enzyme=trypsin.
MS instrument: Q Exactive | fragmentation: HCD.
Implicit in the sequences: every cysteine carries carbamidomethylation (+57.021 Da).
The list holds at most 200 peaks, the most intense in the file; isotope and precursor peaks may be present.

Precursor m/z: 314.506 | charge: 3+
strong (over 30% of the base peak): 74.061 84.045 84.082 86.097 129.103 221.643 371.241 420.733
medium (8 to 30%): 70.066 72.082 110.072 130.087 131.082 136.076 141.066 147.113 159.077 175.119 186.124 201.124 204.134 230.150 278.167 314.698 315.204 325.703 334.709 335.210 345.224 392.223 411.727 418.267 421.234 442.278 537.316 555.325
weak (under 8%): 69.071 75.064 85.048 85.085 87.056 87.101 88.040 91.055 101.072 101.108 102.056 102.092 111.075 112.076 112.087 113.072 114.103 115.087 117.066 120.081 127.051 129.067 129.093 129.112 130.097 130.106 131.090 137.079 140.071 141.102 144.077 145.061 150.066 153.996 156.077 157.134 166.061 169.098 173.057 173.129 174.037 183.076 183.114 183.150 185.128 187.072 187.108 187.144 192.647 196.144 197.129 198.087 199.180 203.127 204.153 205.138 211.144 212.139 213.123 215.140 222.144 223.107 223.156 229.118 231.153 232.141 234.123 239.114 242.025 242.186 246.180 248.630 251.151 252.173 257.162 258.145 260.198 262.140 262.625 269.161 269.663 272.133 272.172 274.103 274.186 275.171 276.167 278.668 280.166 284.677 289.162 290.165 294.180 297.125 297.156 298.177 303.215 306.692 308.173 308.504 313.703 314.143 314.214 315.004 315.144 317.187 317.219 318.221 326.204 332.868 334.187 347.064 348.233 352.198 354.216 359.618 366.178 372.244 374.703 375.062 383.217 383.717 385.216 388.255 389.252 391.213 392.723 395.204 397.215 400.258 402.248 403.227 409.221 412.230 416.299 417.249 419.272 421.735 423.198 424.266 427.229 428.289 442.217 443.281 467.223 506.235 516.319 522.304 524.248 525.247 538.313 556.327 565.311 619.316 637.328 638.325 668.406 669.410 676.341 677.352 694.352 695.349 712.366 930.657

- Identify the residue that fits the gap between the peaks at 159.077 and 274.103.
  Gap of 115.026 observed, consistent with residue mass 115.027 for aspartate (D).

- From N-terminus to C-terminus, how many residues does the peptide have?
  Its length is 9 residues.

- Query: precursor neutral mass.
  From (m/z − 1.00728) × 3 we get 940.496 Da.

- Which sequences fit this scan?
  TGDIHTLGK [confident, 99%]

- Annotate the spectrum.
  147.113	y1
74.061	y1 2+
204.134	y2
317.219	y3
418.267	y4
555.325	y5
278.167	y5 2+
668.406	y6
334.709	y6 2+
392.223	y7 2+
420.733	y8 2+
159.077	b2
274.103	b3
524.248	b5
262.625	b5 2+
129.103	y1-H2O
130.087	y1-NH3
186.124	y2-H2O
187.108	y2-NH3
400.258	y4-H2O
201.124	y4-NH3 2+
537.316	y5-H2O
269.161	y5-H2O 2+
325.703	y6-H2O 2+
383.217	y7-H2O 2+
411.727	y8-H2O 2+
141.066	b2-H2O
506.235	b5-H2O
131.082	a2
145.061	internal-GD-CO
173.057	internal-GD
187.144	internal-TL-CO
197.129	internal-TL-H2O
215.140	internal-TL
223.156	internal-IH-CO
229.118	internal-DI
239.114	internal-HT
251.151	internal-IH
334.187	internal-IHT-H2O
352.198	internal-IHT
366.178	internal-DIH
409.221	internal-HTLG
423.198	internal-GDIH
467.223	internal-DIHT
84.082	imm(K-NH3)
86.097	imm(L/I)
88.040	imm(D)
101.108	imm(K)
110.072	imm(H)
85.085	imm(K-NH3) iso1
87.101	imm(L/I) iso1
111.075	imm(H) iso1
205.138	y2 iso1
269.663	y5-H2O 2+ iso1
278.668	y5 2+ iso1
318.221	y3 iso1
326.204	y6-H2O 2+ iso1
335.210	y6 2+ iso1
383.717	y7-H2O 2+ iso1
392.723	y7 2+ iso1
412.230	y8-H2O 2+ iso1
419.272	y4 iso1
421.234	y8 2+ iso1
421.735	y8 2+ iso2
525.247	b5 iso1
556.327	y5 iso1
669.410	y6 iso1

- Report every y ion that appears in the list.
  y1, y2, y3, y4, y5, y6, y7 and y8.

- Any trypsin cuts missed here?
  Missed cleavages: none.